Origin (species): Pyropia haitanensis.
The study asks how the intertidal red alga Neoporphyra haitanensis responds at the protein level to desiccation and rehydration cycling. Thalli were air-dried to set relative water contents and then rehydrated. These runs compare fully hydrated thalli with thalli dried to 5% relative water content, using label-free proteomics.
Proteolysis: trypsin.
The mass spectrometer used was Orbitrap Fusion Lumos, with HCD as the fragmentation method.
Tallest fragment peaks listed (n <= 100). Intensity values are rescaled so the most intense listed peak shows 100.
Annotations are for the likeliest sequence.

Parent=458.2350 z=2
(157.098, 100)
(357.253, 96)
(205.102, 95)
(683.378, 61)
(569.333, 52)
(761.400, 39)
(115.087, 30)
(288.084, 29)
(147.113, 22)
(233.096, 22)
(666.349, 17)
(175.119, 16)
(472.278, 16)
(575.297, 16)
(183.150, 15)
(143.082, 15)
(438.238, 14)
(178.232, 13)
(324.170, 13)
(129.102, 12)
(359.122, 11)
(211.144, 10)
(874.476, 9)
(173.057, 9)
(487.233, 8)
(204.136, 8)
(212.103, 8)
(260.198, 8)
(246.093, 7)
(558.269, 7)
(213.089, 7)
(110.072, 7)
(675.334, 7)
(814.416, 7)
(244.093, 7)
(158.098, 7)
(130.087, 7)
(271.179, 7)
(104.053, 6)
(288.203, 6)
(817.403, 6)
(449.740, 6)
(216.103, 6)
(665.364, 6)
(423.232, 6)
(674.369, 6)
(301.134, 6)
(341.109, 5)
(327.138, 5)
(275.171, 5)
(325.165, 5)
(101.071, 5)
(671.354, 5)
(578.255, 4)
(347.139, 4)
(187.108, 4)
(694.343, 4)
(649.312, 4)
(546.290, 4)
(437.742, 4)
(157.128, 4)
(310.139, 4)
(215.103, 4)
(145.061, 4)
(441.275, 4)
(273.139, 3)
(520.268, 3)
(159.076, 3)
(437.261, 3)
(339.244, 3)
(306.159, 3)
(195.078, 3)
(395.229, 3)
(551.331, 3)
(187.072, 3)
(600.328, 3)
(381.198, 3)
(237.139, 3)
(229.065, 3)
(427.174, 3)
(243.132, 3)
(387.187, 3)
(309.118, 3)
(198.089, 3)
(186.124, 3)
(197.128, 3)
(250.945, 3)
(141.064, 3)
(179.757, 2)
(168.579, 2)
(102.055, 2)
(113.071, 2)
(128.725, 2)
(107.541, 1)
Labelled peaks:
104.053,immonium M
129.102,y1-H2O
130.087,y1-NH3
147.113,y1
205.102,a2
233.096,b2
260.198,y2
310.139,internal PDP
347.139,b3
357.253,y3
472.278,y4
569.333,y5
665.364,y6-H2O
666.349,y6-NH3
683.378,y6
814.416,y7
Sequences that fit:
1. TMNPDPIK 0.99
PTMs: none | Chemical formula: C39H66N10O13S | Calculated mass: 914.4532 Da | Matched intensity: 42% | Bonds covered: 7 of 7 | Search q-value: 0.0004
Likely co-fragmented peptide: AADGDAISVHYAGK/3 at m/z 458.89, with b2 143.082, y2 204.136, y3 275.171, y4 438.238, y5 575.297, y6 674.369, y7 761.400, y8 874.476